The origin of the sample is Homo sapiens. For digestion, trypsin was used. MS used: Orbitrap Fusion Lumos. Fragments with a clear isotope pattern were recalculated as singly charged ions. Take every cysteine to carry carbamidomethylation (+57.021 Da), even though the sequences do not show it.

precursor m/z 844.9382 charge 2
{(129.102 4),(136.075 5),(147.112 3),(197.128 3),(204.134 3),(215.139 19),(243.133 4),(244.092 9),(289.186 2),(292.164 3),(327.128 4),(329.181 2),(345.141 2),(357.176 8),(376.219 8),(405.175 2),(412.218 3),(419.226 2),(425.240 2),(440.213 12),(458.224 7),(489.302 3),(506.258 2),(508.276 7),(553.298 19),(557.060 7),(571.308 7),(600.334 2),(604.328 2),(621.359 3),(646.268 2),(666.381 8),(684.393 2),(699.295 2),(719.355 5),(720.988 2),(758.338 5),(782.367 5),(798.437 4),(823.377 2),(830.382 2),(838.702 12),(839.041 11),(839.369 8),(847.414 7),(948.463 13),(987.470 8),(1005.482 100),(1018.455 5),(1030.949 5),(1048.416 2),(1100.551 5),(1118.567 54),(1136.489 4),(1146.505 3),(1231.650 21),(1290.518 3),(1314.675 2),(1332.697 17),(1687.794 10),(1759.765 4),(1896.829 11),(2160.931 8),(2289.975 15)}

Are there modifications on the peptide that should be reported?
Nope.

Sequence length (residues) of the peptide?
Peptide length = 17 residues.

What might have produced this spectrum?
- GGELTLLGTQDDISAAK (confidence 0.99)

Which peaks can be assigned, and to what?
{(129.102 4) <y1-H2O>,(136.075 5) <?>,(147.112 3) <y1>,(197.128 3) <int LT-H2O>,(204.134 3) <?>,(215.139 19) <int LT>,(243.133 4) <int EL>,(244.092 9) <b3>,(289.186 2) <y3>,(292.164 3) <?>,(327.128 4) <int TQD-H2O>,(329.181 2) <a4>,(345.141 2) <int TQD>,(357.176 8) <b4>,(376.219 8) <y4>,(405.175 2) <?>,(412.218 3) <?>,(419.226 2) <?>,(425.240 2) <?>,(440.213 12) <b5-H2O>,(458.224 7) <b5>,(489.302 3) <y5>,(506.258 2) <?>,(508.276 7) <?>,(553.298 19) <b6-H2O>,(557.060 7) <?>,(571.308 7) <b6>,(600.334 2) <?>,(604.328 2) <y6>,(621.359 3) <?>,(646.268 2) <?>,(666.381 8) <b7-H2O>,(684.393 2) <b7>,(699.295 2) <?>,(719.355 5) <y7>,(720.988 2) <?>,(758.338 5) <?>,(782.367 5) <?>,(798.437 4) <?>,(823.377 2) <?>,(830.382 2) <y8-NH3>,(838.702 12) <?>,(839.041 11) <?>,(839.369 8) <?>,(847.414 7) <y8>,(948.463 13) <y9>,(987.470 8) <y10-H2O>,(1005.482 100) <y10>,(1018.455 5) <?>,(1030.949 5) <?>,(1048.416 2) <?>,(1100.551 5) <y11-H2O>,(1118.567 54) <y11>,(1136.489 4) <?>,(1146.505 3) <?>,(1231.650 21) <y12>,(1290.518 3) <?>,(1314.675 2) <?>,(1332.697 17) <y13>,(1687.794 10) <?>,(1759.765 4) <?>,(1896.829 11) <?>,(2160.931 8) <?>,(2289.975 15) <?>}